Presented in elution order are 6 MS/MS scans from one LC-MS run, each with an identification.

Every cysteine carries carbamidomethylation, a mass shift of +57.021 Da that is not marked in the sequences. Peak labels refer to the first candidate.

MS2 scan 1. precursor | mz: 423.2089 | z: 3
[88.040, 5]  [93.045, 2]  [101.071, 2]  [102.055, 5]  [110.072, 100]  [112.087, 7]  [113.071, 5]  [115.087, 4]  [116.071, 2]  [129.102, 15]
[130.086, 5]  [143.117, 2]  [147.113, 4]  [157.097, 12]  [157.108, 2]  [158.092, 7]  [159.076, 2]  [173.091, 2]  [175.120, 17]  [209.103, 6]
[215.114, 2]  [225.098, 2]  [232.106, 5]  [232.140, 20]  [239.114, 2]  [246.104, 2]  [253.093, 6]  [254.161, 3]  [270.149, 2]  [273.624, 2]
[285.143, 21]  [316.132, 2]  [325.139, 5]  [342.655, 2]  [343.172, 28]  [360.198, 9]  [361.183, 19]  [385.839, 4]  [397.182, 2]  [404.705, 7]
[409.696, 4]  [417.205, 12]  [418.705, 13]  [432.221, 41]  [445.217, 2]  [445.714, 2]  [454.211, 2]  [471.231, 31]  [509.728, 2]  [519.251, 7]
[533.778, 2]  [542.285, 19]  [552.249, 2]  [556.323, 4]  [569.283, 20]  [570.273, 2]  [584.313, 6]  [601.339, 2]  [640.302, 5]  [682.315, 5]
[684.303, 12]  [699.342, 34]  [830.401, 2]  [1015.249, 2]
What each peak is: 175.120: y1+ +R, 232.140: y2+ +G, 361.183: y3+ +E, 432.221: y4+ +A, 569.283: y5+ +H, 285.143: y5++, 684.303: y6+ +D, 342.655: y6++, 343.172: b3+ +RAD, 471.231: b4+ +Q, 584.313: b5+ +I, 699.342: b6+ +D, 418.705: b7++ +H, 157.108: y1-H2O+, 158.092: y1-NH3+, 215.114: y2-NH3+, 552.249: y5-NH3+, 682.315: b6-NH3+, 409.696: b7-H2O++, 445.217: b8-H2O++, 445.714: b8-NH3++, 556.323: a5+, 417.205: parent-H2O+++, 209.103: int. HA, 225.098: int. DH-CO, 253.093: int. DH, 88.040: imm(D), 101.071: imm(Q), 102.055: imm(E), 110.072: imm(H), 112.087: imm(R-NH3)
Peptide: RADQIDHAEGR, 99%
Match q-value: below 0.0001 | Organism: Myxococcus xanthus

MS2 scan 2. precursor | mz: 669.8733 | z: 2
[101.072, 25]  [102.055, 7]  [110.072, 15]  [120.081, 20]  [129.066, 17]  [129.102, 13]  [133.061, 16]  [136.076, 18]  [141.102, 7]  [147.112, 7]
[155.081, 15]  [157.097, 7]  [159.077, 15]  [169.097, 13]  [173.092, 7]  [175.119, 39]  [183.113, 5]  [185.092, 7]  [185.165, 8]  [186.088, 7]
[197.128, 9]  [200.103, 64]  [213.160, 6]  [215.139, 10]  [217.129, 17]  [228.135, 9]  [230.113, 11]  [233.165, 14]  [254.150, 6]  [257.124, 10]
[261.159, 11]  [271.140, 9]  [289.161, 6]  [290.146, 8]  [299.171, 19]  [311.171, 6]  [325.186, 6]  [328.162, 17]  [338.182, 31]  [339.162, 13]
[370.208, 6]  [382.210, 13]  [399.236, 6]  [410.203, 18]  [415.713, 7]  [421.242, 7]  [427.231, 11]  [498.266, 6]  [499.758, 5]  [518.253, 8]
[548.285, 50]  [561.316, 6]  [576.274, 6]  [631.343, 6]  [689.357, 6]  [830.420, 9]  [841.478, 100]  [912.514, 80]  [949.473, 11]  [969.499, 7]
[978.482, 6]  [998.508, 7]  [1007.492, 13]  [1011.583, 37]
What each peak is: 175.119: y1+ +R, 290.146: y2+ +D, 518.253: y4+ +VE, 631.343: y5+ +I, 841.478: y7+ +PL, 421.242: y7++, 912.514: y8+ +A, 1011.583: y9+ +V, 129.066: b2+ +GA, 200.103: b3+ +A, 328.162: b4+ +Q, 427.231: b5+ +V, 498.266: b6+ +A, 561.316: y10-H2O++, 410.203: b5-NH3+, 101.072: a2+, 399.236: a5+, 141.102: int. AP-CO, 169.097: int. AP, 185.165: int. IV-CO, 213.160: int. IV, 228.135: int. QV, 271.140: int. AAQ, 299.171: int. AQV, 370.208: int. AAQV, 102.055: imm(E)
Peptide: GAAQVAPLIVEDR, 99%
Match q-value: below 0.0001 | Organism: Myxococcus xanthus

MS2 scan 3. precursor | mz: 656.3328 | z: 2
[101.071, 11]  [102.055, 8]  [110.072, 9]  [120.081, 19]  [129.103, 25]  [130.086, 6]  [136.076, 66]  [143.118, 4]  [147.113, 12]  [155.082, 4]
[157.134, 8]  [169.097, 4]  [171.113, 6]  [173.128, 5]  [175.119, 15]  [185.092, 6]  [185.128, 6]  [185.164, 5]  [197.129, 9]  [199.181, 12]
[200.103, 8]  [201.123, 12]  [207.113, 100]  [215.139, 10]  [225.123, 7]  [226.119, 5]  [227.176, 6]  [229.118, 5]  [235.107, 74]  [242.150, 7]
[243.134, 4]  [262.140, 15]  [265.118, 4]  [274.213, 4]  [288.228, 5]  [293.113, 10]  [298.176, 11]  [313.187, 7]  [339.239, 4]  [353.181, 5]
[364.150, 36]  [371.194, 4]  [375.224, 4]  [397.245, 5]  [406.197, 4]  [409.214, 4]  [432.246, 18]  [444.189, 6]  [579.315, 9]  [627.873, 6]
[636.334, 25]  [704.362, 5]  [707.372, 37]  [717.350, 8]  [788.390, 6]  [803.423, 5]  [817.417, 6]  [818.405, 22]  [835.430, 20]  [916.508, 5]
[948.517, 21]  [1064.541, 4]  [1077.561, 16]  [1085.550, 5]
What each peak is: 147.113: y1+ +K, 262.140: y2+ +D, 375.224: y3+ +L, 432.246: y4+ +G, 579.315: y5+ +F, 636.334: y6+ +G, 707.372: y7+ +A, 835.430: y8+ +Q, 948.517: y9+ +I, 1077.561: y10+ +E, 235.107: b2+ +AY, 364.150: b3+ +E, 129.103: y1-H2O+, 130.086: y1-NH3+, 817.417: y8-H2O+, 818.405: y8-NH3+, 409.214: y8-H2O++, 207.113: a2+, 143.118: int. GL-CO, 171.113: int. GL, 200.103: int. QA, 201.123: int. LD-CO, 215.139: int. EI-CO, 225.123: int. EI-H2O, 229.118: int. LD, 242.150: int. IQ, 243.134: int. EI, 265.118: int. YE-CO, 293.113: int. YE, 313.187: int. IQA, 353.181: int. EIQ-H2O, 371.194: int. EIQ, 406.197: int. YEI, 101.071: imm(Q), 102.055: imm(E), 120.081: imm(F), 136.076: imm(Y)
Peptide: AYEIQAGFGLDK, 99%
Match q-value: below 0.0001 | Organism: Myxococcus xanthus

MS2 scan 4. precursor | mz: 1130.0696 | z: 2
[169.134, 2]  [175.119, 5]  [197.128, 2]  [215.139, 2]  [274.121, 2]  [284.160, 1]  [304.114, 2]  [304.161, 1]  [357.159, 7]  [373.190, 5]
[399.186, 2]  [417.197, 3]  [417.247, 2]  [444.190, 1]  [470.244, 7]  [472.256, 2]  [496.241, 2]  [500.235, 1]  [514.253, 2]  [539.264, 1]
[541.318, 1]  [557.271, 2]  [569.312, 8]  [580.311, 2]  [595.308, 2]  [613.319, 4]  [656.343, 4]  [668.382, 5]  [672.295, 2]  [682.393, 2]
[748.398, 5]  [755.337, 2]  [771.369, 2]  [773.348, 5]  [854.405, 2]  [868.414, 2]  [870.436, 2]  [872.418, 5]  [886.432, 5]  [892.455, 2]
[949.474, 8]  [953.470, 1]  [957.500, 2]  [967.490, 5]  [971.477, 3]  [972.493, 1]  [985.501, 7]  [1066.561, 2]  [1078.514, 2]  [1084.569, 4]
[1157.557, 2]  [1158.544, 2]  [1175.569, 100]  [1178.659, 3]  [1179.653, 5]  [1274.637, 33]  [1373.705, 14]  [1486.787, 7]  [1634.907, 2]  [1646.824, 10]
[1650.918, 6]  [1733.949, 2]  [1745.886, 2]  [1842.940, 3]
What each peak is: 175.119: y1+ +R, 304.161: y2+ +E, 417.247: y3+ +L, 580.311: y4+ +Y, 748.398: y6+ +PA, 892.455: y8+ +GS, 949.474: y9+ +G, 1078.514: y10+ +E, 1175.569: y11+ +P, 1274.637: y12+ +V, 1373.705: y13+ +V, 1486.787: y14+ +L, 1646.824: y15+ +C, 1745.886: y16+ +V, 1842.940: y17+ +P, 215.139: b2+ +LT, 417.197: b4+ +DS, 514.253: b5+ +P, 613.319: b6+ +V, 773.348: b7+ +C, 886.432: b8+ +L, 985.501: b9+ +V, 1084.569: b10+ +V, 1157.557: y11-H2O+, 1158.544: y11-NH3+, 197.128: b2-H2O+, 399.186: b4-H2O+, 496.241: b5-H2O+, 595.308: b6-H2O+, 755.337: b7-H2O+, 967.490: b9-H2O+, 1066.561: b10-H2O+, 274.121: int. CL, 284.160: int. SPV, 304.114: int. TDS, 357.159: int. PVC, 373.190: int. VCL, 444.190: int. SPVC, 470.244: int. PVCL, 472.256: int. VCLV, 569.312: int. PVCLV, 668.382: int. PVCLVV
Peptide: LTDSPVCLVVPEGGSPAYLER, 99%
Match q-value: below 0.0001 | Organism: Myxococcus xanthus

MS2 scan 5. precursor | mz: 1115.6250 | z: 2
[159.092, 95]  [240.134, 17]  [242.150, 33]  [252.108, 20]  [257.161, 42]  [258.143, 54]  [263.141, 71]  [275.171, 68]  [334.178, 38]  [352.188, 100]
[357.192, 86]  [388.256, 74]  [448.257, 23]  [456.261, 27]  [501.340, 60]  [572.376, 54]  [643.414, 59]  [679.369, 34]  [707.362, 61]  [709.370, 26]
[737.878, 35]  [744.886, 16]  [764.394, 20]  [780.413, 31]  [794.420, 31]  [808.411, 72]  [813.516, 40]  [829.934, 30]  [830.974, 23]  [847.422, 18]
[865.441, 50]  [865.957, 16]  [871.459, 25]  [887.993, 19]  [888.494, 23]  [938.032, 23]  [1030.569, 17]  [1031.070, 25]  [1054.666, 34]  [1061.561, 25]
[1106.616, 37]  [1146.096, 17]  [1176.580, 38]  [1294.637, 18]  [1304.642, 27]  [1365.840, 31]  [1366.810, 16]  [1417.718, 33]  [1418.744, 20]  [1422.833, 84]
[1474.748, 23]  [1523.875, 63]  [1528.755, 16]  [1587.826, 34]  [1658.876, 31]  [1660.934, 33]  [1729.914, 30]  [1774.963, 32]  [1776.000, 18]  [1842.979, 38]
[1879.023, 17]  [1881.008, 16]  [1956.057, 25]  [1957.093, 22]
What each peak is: 275.171: y2+ +QK, 388.256: y3+ +L, 501.340: y4+ +L, 572.376: y5+ +A, 643.414: y6+ +A, 813.516: y8+ +GI, 1054.666: y10+ +QL, 1422.833: y14+, 1523.875: y15+ +T, 1660.934: y16+ +H, 830.974: y16++, 1774.963: y17+ +N, 887.993: y17++, 1030.569: y19++ +WV, 357.192: b3+ +AVW, 456.261: b4+ +V, 707.362: b6+ +NH, 808.411: b7+ +T, 865.441: b8+ +G, 1061.561: b10+ +PV, 1176.580: b11+ +D, 1304.642: b12+ +Q, 1417.718: b13+ +L, 709.370: b13++, 1474.748: b14+ +G, 737.878: b14++, 1587.826: b15+ +I, 794.420: b15++, 1658.876: b16+ +A, 829.934: b16++, 1729.914: b17+ +A, 1842.979: b18+ +L, 1956.057: b19+ +L, 257.161: y2-H2O+, 258.143: y2-NH3+, 847.422: b8-H2O+, 679.369: a6+, 780.413: a7+, 1106.616: parent-H2O++, 242.150: int. QL, 252.108: int. NH, 159.092: imm(W), 888.494: y17++ 13C, 1031.070: y19++ 13C
Peptide: AVWVNHTGPVDQLGIAALLQK, 99%
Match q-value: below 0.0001 | Organism: Myxococcus xanthus

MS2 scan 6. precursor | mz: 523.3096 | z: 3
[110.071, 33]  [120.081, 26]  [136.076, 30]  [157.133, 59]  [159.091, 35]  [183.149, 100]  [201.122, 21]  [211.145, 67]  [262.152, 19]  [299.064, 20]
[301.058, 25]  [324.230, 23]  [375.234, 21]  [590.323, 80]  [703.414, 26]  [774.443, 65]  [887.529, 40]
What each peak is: 262.152: y2+ +SR, 375.234: y3+ +L, 590.323: y5+ +SQ, 703.414: y6+ +L, 774.443: y7+ +A, 887.529: y8+ +I, 324.230: int. PII
Peptide: ELEVPIIALSQLSR, 90%
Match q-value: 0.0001 | Organism: Myxococcus xanthus

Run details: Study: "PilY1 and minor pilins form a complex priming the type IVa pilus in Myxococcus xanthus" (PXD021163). The sample analysed here came from Myxococcus xanthus DK 1622. Sample details: strain: DK1622 derivative. Peptides were produced with trypsin as the protease. The peptides were measured on Q Exactive.